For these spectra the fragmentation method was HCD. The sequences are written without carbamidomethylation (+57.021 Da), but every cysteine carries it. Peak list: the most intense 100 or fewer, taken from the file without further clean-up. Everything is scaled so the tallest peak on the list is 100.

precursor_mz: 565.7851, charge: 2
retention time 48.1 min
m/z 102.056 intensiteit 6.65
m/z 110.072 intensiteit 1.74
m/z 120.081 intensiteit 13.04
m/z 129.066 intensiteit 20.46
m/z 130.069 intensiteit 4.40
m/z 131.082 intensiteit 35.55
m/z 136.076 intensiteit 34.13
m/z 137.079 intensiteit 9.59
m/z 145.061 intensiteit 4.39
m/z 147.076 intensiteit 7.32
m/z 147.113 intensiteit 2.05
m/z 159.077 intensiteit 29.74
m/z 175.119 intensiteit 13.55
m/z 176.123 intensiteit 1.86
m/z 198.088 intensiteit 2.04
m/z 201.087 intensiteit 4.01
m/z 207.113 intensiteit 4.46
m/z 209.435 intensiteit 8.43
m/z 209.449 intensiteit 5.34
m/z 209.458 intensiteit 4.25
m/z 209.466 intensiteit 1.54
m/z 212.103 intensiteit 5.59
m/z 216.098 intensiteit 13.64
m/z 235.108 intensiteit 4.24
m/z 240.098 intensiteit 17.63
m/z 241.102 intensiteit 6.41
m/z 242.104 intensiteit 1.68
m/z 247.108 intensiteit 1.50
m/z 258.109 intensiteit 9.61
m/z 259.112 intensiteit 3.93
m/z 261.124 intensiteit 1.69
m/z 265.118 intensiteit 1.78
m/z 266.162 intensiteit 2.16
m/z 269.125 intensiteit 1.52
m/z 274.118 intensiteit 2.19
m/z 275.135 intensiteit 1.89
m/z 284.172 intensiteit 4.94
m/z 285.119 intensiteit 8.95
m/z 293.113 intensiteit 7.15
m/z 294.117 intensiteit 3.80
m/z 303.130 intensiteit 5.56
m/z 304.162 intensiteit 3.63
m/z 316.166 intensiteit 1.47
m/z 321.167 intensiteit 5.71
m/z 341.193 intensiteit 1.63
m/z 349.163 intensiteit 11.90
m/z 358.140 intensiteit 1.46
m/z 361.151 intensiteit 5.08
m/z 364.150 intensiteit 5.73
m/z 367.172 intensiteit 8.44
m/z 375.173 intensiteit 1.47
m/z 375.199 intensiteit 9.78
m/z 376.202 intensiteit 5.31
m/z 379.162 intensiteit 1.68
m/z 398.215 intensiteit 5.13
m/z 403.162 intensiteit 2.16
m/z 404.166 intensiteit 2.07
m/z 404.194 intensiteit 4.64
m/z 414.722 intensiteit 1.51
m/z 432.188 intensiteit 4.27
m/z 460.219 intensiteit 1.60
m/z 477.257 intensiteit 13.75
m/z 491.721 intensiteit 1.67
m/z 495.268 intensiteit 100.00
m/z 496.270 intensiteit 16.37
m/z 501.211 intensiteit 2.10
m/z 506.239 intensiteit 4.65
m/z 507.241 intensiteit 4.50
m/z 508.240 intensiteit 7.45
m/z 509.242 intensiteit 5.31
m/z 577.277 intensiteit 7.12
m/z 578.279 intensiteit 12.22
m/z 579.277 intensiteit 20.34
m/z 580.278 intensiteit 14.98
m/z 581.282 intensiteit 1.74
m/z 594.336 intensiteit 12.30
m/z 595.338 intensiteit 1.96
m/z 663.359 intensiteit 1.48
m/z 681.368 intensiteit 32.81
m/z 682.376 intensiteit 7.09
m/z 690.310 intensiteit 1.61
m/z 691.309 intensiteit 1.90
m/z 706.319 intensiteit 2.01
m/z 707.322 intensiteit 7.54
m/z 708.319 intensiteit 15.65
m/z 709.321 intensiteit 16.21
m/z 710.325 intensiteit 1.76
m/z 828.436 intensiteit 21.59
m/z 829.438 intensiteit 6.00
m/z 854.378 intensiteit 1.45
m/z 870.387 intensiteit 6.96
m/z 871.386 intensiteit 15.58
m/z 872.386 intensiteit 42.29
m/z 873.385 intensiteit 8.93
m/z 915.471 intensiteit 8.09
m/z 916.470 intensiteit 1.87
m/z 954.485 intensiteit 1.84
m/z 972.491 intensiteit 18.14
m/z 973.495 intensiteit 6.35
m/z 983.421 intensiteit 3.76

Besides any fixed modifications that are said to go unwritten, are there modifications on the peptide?
No, there is none to report.

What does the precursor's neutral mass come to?
The neutral mass is 1129.556 Da, from (m/z − 1.00728) × 2.

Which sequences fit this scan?
SAGSFSVPGGHK
Estimated confidence: 99%

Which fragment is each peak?
y1 147.113
y2 284.172
y3 341.193
y4 398.215
y5 495.268
y6 594.336
y7 681.368
y8 828.436
y8++ 414.722
y9 915.471
y10 972.491
b2 159.077
b3 216.098
b4 303.130
y2-H2O 266.162
y7-H2O 663.359
y10-H2O 954.485
b3-H2O 198.088
b4-H2O 285.119
b5-H2O 432.188
a2 131.082
a4 275.135
int. AG 129.066
int. GS 145.061
int. SF-CO 207.113
int. PGG 212.103
int. SF 235.108
int. PGGH 349.163
int. GSFS 379.162
imm H 110.072
imm F 120.081
int. AG isotope 130.069
y5 isotope 496.270
y6 isotope 595.338
y7 isotope 682.376
y8 isotope 829.438
y9 isotope 916.470
y10 isotope 973.495

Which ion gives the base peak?
The annotation at m/z 495.268 is y5, which stands for the last 5 residues (PGGHK), charge 1+.

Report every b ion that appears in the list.
b2, b3 and b4.

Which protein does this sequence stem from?
Guanylate-binding protein 6 (GBP6, Q6ZN66), residues 422 to 433.